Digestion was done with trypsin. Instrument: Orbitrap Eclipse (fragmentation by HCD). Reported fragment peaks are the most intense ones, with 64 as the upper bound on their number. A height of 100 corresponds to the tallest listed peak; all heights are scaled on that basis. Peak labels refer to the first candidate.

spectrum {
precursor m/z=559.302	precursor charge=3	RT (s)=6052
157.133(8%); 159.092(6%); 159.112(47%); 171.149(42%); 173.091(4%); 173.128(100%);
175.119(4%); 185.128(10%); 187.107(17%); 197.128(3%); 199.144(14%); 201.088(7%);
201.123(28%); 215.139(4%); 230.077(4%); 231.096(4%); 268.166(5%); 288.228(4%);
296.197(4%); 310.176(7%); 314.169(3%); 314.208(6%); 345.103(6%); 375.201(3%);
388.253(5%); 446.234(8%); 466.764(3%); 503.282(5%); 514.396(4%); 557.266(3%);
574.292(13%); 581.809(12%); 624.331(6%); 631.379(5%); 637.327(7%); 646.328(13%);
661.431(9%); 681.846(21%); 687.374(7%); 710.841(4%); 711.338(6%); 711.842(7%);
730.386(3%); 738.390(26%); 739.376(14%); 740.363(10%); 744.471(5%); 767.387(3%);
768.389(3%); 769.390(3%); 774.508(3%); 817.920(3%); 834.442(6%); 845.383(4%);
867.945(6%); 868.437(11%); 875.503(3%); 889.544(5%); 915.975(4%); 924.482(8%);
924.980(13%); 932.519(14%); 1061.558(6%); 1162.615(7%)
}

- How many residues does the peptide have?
  15 residues long.

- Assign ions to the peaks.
  y(3)+ 388.253; y(4)+ 503.282; y(5)+ 631.379; y(6)+ 744.471; y(7)+ 875.503; y(8)+ 932.519; y(8)++ 466.764; y(9)+ 1061.558; y(10)+ 1162.615; y(10)++ 581.809; y(11)++ 646.328; y(12)++ 681.846; y(13)++ 738.390; b(2)+ 201.123; b(3)+ 314.208; y(11)-H2O++ 637.327; b(3)-H2O+ 296.197; a(2)+ 173.128; int. LA-CO 157.133; int. AE-CO 173.091; int. LA 185.128; int. AE 201.088; int. ET 231.096; int. LAE 314.169

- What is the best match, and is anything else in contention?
  SILAETEGMLKDLQK
Chance of being right: 99%
Alternative assignments: none found
Likely co-fragmented peptide: QMEQISQFLQAAER/3 at m/z 560.28, with y(1)+ 175.119; y(4)+ 446.234; y(5)+ 574.292; y(6)+ 687.374; y(7)+ 834.442; b(7)+ 845.383